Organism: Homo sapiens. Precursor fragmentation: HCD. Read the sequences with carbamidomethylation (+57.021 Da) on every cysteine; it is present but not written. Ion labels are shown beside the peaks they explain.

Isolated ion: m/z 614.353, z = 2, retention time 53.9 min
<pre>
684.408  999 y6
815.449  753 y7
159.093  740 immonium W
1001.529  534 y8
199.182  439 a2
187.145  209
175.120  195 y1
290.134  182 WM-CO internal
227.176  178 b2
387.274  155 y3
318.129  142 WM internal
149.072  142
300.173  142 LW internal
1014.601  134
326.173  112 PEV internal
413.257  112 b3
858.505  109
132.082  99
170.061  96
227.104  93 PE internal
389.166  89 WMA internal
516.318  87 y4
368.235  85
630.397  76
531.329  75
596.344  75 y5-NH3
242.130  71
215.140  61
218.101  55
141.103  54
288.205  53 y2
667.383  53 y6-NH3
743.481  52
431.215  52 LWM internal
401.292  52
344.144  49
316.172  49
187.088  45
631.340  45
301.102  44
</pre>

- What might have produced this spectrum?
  {"ILWMAPEVIR": "very high"}

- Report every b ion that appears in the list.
  b2 and b3.

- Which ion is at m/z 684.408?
  Ion y6 is the peak at m/z 684.408: the last 6 residues (APEVIR), charge 1+.

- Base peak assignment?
  That peak, m/z 684.408, is y6: the last 6 residues (APEVIR), charge 1+.